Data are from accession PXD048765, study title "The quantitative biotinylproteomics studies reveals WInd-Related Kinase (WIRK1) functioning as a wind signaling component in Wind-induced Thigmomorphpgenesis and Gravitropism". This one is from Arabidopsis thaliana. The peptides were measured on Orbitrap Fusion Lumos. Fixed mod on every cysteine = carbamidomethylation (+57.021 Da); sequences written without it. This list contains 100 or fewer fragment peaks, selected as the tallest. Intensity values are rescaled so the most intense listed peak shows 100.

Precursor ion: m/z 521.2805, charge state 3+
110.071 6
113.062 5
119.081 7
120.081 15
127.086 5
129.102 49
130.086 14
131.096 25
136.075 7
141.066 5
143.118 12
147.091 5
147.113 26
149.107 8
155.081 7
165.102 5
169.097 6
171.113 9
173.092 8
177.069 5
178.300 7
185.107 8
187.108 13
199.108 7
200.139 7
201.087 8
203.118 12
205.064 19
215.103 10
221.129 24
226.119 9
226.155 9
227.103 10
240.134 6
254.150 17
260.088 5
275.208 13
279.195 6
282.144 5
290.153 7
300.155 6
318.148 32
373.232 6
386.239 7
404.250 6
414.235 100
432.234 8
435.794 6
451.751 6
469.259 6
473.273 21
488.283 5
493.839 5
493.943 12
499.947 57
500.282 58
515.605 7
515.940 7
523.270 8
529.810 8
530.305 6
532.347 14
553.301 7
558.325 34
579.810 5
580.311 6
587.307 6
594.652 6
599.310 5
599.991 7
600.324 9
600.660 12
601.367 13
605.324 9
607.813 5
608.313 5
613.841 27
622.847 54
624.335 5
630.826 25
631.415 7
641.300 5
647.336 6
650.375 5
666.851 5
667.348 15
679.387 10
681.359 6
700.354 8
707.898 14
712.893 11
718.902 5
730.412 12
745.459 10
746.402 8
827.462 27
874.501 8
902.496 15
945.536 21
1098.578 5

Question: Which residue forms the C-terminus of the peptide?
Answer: K, lysine.

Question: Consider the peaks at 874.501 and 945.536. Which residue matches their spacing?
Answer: Between the peaks lies a gap of 71.035, matching alanine (A), for which the residue mass is 71.037.

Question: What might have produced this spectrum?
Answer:
- M[+15.9949]GIEGIAENVKEKK, almost certain, 99%

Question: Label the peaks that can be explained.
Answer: {"147.11": "y1", "275.21": "y2", "404.25": "y3", "532.35": "y4", "631.42": "y5", "745.46": "y6", "373.23": "y6++", "874.50": "y7", "945.54": "y8", "473.27": "y8++", "529.81": "y9++", "558.33": "y10++", "622.85": "y11++", "679.39": "y12++", "707.90": "y13++", "205.06": "b2", "318.15": "b3", "129.10": "y1-H2O", "130.09": "y1-NH3", "386.24": "y3-H2O", "613.84": "y11-H2O++", "141.07": "b2-CH4SO", "254.15": "b3-CH4SO", "553.30": "b6-CH4SO", "624.34": "b7-CH4SO", "177.07": "a2", "290.15": "a3", "499.95": "prec-CH4SO+++", "515.61": "prec-NH3+++", "282.14": "int. GIE-H2O", "300.16": "int. GIE", "500.28": "prec-CH4SO+++ isotope", "515.94": "prec-NH3+++ isotope", "530.31": "y9++ isotope"}

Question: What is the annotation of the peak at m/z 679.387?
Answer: The peak at m/z 679.387 comes from y12++, that is, the last 12 residues (IEGIAENVKEKK), charge 2+.

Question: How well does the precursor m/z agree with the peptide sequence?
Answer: Theoretical m/z = 521.2800, thus error = +1.0 ppm.

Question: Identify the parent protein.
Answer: Glutamate decarboxylase 2 (GAD2, Q42472), residues 454 to 467.

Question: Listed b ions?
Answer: b2 and b3.